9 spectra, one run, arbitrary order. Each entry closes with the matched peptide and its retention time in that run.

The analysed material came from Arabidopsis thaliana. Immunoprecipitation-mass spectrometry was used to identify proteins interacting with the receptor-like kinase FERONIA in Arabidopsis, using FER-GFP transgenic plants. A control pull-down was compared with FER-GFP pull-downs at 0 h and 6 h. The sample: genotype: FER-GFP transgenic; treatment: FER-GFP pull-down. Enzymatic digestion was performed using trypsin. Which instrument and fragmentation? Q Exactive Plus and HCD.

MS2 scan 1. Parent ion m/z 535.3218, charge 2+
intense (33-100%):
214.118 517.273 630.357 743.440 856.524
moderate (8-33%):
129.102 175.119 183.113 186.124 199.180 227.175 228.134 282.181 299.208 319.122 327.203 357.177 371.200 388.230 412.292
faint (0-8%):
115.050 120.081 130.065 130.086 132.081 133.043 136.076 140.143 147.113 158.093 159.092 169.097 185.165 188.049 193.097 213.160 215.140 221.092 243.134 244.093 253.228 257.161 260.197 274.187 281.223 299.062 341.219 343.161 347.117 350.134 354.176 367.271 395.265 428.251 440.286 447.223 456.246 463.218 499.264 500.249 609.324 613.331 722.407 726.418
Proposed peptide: GGVLLLENVR [0.99]
Ion assignments:
m/z 115.050: b2
m/z 158.093: y1-NH3
m/z 175.119: y1
m/z 185.165: int(VL-CO)
m/z 186.124: a3
m/z 199.180: int(LL-CO)
m/z 213.160: int(VL)
m/z 214.118: b3
m/z 215.140: int(LE-CO)
m/z 227.175: int(LL)
m/z 243.134: int(LE)
m/z 244.093: int(EN)
m/z 257.161: y2-NH3
m/z 274.187: y2
m/z 299.208: a4
m/z 327.203: b4
m/z 343.161: int(ENV)
m/z 357.177: int(LEN)
m/z 371.200: y3-NH3
m/z 388.230: y3
m/z 412.292: a5
m/z 440.286: b5
m/z 456.246: int(LENV)
m/z 499.264: y4-H2O
m/z 500.249: y4-NH3
m/z 517.273: y4
m/z 613.331: y5-NH3
m/z 630.357: y5
m/z 726.418: y6-NH3
m/z 743.440: y6
m/z 856.524: y7
Recorded at 72.9 min

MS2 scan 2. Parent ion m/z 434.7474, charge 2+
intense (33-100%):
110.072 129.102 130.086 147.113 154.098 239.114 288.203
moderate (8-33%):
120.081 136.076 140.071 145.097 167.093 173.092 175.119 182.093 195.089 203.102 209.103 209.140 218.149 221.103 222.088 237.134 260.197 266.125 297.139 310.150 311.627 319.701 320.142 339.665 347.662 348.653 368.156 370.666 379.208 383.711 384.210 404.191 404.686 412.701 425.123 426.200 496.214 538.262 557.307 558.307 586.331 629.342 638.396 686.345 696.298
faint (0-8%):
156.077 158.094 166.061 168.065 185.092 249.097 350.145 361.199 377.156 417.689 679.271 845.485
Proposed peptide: TEHQLLK [0.98]
Ion assignments:
m/z 110.072: imm(H)
m/z 129.102: y1-H2O
m/z 130.086: y1-NH3
m/z 147.113: y1
m/z 203.102: a2
m/z 260.197: y2
m/z 319.701: y5++
m/z 350.145: b3-H2O
m/z 368.156: b3
m/z 379.208: int(HQL)
m/z 496.214: b4
m/z 638.396: y5
Recorded at 26.2 min

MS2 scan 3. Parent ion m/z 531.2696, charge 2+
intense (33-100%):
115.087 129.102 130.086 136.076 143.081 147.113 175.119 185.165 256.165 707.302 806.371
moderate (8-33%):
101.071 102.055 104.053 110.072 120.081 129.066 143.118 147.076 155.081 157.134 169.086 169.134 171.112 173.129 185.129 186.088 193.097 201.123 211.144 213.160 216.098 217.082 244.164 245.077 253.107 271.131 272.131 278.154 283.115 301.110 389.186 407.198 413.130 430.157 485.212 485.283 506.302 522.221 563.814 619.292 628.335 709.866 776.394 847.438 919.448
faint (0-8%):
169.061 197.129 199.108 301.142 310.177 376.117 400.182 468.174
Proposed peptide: AAIVGQDEMK [0.99]
Ion assignments:
m/z 101.071: imm(Q)
m/z 102.055: imm(E)
m/z 104.053: imm(M)
m/z 115.087: a2
m/z 129.102: y1-H2O
m/z 130.086: y1-NH3
m/z 143.081: b2
m/z 147.113: y1
m/z 256.165: b3
m/z 278.154: y2
m/z 376.117: int(DEM)
m/z 389.186: y3-H2O
m/z 400.182: int(VGQD)
m/z 407.198: y3
m/z 430.157: int(GQDE)
m/z 522.221: y4
m/z 707.302: y6
m/z 806.371: y7
m/z 919.448: y8
Recorded at 46.3 min

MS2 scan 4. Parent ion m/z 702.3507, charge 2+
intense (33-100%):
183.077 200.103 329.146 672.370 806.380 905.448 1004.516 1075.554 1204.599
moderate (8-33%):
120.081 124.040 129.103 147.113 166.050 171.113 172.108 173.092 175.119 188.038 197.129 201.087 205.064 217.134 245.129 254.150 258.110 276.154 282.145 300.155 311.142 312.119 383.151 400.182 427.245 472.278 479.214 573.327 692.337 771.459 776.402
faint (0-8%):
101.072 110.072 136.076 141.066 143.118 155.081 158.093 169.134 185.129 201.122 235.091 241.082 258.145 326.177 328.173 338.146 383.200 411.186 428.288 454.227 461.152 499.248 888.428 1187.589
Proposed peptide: AQEAVVNGRPFSE [0.99]
Ion assignments:
m/z 101.072: imm(Q)
m/z 120.081: imm(F)
m/z 143.118: int(AV-CO)
m/z 171.113: int(AV)
m/z 172.108: a2
m/z 173.092: int(EA-CO)
m/z 183.077: b2-NH3
m/z 200.103: b2
m/z 201.087: int(EA)
m/z 217.134: int(PF-CO)
m/z 235.091: y2
m/z 245.129: int(PF)
m/z 258.110: int(QE)
m/z 282.145: int(EAV-H2O)
m/z 300.155: int(EAV)
m/z 312.119: b3-NH3
m/z 328.173: int(NGR)
m/z 329.146: b3
m/z 400.182: b4
m/z 479.214: y4
m/z 499.248: b5
m/z 692.337: y6
m/z 806.380: y7
m/z 888.428: y8-NH3
m/z 905.448: y8
m/z 1004.516: y9
m/z 1075.554: y10
m/z 1204.599: y11
Recorded at 56.8 min

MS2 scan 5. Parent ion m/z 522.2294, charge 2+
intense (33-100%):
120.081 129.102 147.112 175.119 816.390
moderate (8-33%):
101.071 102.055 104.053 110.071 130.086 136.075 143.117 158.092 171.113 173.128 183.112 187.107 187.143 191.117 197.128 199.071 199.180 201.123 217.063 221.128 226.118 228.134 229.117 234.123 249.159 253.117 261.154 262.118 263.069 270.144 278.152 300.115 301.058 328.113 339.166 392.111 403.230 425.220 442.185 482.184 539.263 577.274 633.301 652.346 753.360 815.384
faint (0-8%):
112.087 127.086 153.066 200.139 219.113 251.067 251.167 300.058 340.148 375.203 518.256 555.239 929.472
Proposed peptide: M[Oxidation]DEINFMK [0.99]
Ion assignments:
m/z 102.055: imm(E)
m/z 104.053: imm(M)
m/z 120.081: imm(F)
m/z 129.102: y1-H2O
m/z 130.086: y1-NH3
m/z 147.112: y1
m/z 199.071: b2-CH4SO
m/z 263.069: b2
m/z 278.152: y2
m/z 328.113: b3-CH4SO
m/z 375.203: int(INF)
m/z 392.111: b3
m/z 425.220: y3
m/z 539.263: y4
m/z 555.239: b5-CH4SO
m/z 652.346: y5
Recorded at 66.0 min

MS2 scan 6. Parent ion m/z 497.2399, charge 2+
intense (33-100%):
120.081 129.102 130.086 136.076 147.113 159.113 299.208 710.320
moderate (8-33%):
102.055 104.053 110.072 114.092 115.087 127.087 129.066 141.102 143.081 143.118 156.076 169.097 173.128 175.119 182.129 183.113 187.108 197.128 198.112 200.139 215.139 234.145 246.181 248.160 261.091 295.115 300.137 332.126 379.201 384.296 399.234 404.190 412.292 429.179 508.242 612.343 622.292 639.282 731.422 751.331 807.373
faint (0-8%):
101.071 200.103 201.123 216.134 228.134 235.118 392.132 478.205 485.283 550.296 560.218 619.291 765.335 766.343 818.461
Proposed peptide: SVPAMEMTK [0.99]
Ion assignments:
m/z 102.055: imm(E)
m/z 104.053: imm(M)
m/z 129.102: y1-H2O
m/z 130.086: y1-NH3
m/z 147.113: y1
m/z 159.113: a2
m/z 169.097: b2-H2O
m/z 187.108: b2
m/z 248.160: y2
m/z 300.137: int(PAM)
m/z 332.126: int(AME)
m/z 379.201: y3
m/z 392.132: int(MEM)
m/z 404.190: y7++
m/z 429.179: int(PAME)
m/z 508.242: y4
m/z 560.218: int(PAMEM)
m/z 639.282: y5
m/z 710.320: y6
m/z 807.373: y7
Recorded at 50.2 min

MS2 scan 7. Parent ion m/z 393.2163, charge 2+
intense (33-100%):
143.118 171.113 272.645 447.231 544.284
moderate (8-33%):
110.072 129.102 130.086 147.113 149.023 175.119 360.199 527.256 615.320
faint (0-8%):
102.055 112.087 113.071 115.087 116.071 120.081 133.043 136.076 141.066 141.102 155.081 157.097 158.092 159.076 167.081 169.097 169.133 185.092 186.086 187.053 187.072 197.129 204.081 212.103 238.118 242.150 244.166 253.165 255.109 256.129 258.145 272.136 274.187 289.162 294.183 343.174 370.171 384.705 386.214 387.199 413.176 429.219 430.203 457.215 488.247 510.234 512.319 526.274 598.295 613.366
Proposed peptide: GLAPSANR [0.99]
Ion assignments:
m/z 112.087: imm(R-NH3)
m/z 141.066: int(SA-H2O)
m/z 141.102: int(AP-CO)
m/z 143.118: a2
m/z 157.097: int(PS-CO)
m/z 158.092: y1-NH3
m/z 159.076: int(SA)
m/z 167.081: int(PS-H2O)
m/z 169.097: int(AP)
m/z 171.113: b2
m/z 175.119: y1
m/z 185.092: int(PS)
m/z 186.086: int(AN)
m/z 238.118: int(APS-H2O)
m/z 242.150: b3
m/z 256.129: int(APS)
m/z 272.136: y2-NH3
m/z 272.645: y5++
m/z 289.162: y2
m/z 343.174: y3-NH3
m/z 360.199: y3
m/z 370.171: int(PSAN)
m/z 384.705: p-NH3++
m/z 429.219: y4-H2O
m/z 430.203: y4-NH3
m/z 447.231: y4
m/z 526.274: y5-H2O
m/z 527.256: y5-NH3
m/z 544.284: y5
m/z 598.295: y6-NH3
m/z 615.320: y6
Recorded at 29.1 min

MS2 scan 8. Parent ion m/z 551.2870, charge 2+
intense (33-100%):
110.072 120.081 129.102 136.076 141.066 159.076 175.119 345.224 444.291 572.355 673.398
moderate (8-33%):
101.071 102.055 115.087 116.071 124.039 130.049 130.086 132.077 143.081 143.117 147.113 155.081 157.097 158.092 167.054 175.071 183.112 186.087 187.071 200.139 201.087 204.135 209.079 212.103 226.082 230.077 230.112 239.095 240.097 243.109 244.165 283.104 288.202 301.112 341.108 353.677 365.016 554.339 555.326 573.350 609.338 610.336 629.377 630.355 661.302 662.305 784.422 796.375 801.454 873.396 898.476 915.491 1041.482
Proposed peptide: ADNQTQVGIR [0.99]
Ion assignments:
m/z 101.071: imm(Q)
m/z 129.102: int(VG-CO)
m/z 157.097: int(VG)
m/z 158.092: y1-NH3
m/z 159.076: a2
m/z 175.119: y1
m/z 187.071: b2
m/z 212.103: int(QT-H2O)
m/z 230.077: int(DN)
m/z 230.112: int(QT)
m/z 243.109: int(NQ)
m/z 283.104: b3-H2O
m/z 288.202: y2
m/z 301.112: b3
m/z 345.224: y3
m/z 444.291: y4
m/z 555.326: y5-NH3
m/z 572.355: y5
m/z 673.398: y6
m/z 784.422: y7-NH3
m/z 801.454: y7
m/z 898.476: y8-NH3
m/z 915.491: y8
Recorded at 35.3 min

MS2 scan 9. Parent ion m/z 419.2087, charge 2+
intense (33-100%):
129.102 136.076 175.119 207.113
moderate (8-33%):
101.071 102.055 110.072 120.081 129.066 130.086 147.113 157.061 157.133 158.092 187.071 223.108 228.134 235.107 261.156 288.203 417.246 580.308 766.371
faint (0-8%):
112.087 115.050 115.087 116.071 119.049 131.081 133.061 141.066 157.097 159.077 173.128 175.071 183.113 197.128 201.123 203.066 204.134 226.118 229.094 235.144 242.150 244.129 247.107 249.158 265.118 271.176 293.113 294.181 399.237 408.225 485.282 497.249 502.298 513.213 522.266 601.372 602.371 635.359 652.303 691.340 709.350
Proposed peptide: AGEYELR [0.99]
Ion assignments:
m/z 101.071: a2
m/z 102.055: imm(E)
m/z 112.087: imm(R-NH3)
m/z 129.066: b2
m/z 136.076: imm(Y)
m/z 158.092: y1-NH3
m/z 175.119: y1
m/z 271.176: y2-NH3
m/z 288.203: y2
m/z 399.237: y3-H2O
m/z 417.246: y3
m/z 580.308: y4
m/z 691.340: y5-H2O
m/z 709.350: y5
m/z 766.371: y6
Recorded at 39.0 min